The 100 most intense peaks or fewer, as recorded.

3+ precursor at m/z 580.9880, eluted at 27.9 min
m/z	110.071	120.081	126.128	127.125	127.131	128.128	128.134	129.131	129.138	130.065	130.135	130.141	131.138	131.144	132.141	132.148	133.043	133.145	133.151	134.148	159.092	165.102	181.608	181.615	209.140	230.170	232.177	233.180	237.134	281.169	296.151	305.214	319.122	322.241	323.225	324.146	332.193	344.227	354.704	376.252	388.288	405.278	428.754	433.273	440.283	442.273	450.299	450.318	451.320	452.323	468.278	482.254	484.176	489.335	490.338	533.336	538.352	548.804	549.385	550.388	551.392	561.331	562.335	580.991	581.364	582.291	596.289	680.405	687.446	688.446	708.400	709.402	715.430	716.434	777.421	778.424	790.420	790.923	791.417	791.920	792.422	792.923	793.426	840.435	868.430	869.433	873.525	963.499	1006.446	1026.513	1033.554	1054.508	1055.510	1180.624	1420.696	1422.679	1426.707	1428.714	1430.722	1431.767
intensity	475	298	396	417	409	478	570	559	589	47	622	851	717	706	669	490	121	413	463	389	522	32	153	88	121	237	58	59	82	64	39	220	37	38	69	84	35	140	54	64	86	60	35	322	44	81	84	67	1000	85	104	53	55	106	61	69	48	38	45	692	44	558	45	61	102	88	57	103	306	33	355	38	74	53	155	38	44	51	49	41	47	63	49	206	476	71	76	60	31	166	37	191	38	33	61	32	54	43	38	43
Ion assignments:
mz,ion
451.320,y1 +K[+304.2071]
550.388,y2 +V
687.446,y3 +H
344.227,y3 2+
873.525,y4 +W
1033.554,y5 +C[+57.0215]
1180.624,y6 +F
433.273,b1 +[+304.2071]-Q
561.331,b2 +Q
708.400,b3 +F
868.430,b4 +C[+57.0215]
1054.508,b5 +W
596.289,b6 2+ +H
428.754,y4-NH3 2+
405.278,a1
533.336,a2
680.405,a3
840.435,a4
1026.513,a5
580.991,precursor 3+
209.140,HV-CO internal
237.134,HV internal
296.151,WH-CO internal
324.146,WH internal
484.176,C[+57.0215]WH internal
110.071,imm H
120.081,imm F
133.043,imm C(cam)
159.092,imm W
305.214,whole tag
126.128,tag reporter
127.125,tag reporter
127.131,tag reporter
128.128,tag reporter
128.134,tag reporter
129.131,tag reporter
129.138,tag reporter
130.135,tag reporter
130.141,tag reporter
131.138,tag reporter
131.144,tag reporter
132.141,tag reporter
132.148,tag reporter
133.145,tag reporter
133.151,tag reporter
134.148,tag reporter
452.323,y1 iso1
551.392,y2 iso1
562.335,b2 iso1
688.446,y3 iso1
709.402,b3 iso1
869.433,b4 iso1
1055.510,b5 iso1
Possible sequences:
- [+304.2071]-QQFC[+57.0215]WHVK[+304.2071] | confident, 99%
Modifications: a TMTpro tag on the N-terminus, carbamidomethylation on C4 and a TMTpro tag on K8 | Theoretical neutral mass: 1739.9427 Da | Error: -0.3 ppm | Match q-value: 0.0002 | Organism: Homo sapiens | Neutral mass: 1739.942 Da | Order not shown by the fragments: none

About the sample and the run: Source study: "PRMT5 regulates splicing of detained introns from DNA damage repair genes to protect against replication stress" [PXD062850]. Origin (species): Homo sapiens. Experimental condition: material: Merkel cell carcinoma cells. The peptides result from digestion with trypsin. Tandem mass spectra were obtained on Orbitrap Eclipse by means of HCD fragmentation.